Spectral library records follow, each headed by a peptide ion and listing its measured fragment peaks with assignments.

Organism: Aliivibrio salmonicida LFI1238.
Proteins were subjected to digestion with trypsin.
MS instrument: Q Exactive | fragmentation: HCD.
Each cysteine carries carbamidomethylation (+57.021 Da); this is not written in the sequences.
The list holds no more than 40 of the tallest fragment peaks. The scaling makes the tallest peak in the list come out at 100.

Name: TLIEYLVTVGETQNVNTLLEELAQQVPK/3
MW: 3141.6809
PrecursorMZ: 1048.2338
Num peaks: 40
226.155 13 y2-H2O
227.102 17
243.134 14 internal IE
244.165 100 y2
260.197 14
277.154 9 internal YL
285.086 8
302.113 32
318.180 8
328.162 9 internal NVN
328.223 19 b3
340.186 9
343.234 15 y3
406.197 20 internal IEY
439.255 8 b4-H2O
445.187 24
457.266 18 b4
471.292 14 y4
489.234 18
514.207 21
560.214 57
599.349 14 y5
602.317 16 b5-H2O
620.329 17 b5
670.382 21 y6
719.395 8
733.413 16 b6
802.435 12
912.518 14 y8
915.519 17 b8-H2O
1016.465 9
1016.976 15
1028.596 22
1041.558 16 y9
1042.556 18 p-NH3+++
1128.554 8
1154.640 17 y10
1235.595 16
1368.767 8 y12
1482.820 24 y13
Est. probability: 99%

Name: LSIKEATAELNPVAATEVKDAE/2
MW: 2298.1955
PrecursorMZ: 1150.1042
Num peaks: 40
169.133 17
201.123 20 b2
226.118 16
228.170 21 internal VK
242.186 33 internal IK
268.165 19 internal PVA
296.197 26 b3-H2O
302.134 20 internal EAT
355.161 18
373.171 17 internal EATA
462.219 100 y4
472.239 18 internal EVKD
553.334 32 b5-H2O
561.288 41 y5
569.293 19 internal PVAATE
571.345 47 b5
642.382 37 b6
644.325 18
668.360 21
690.330 16 y6
715.361 19
791.377 32 y7
796.462 18 b8-H2O
814.468 21 b8
862.413 33 y8
911.483 19
933.451 38 y9
943.509 25 b9
982.521 17
1056.594 26 b10
1129.573 74 y11
1170.637 48 b11
1243.616 32 y12
1356.700 22 y13
1485.742 20 y14
1556.781 20 y15
1557.783 21 y15 isotope
1657.829 24 y16
1728.864 23 y17
1857.907 17 y18
Est. probability: 99%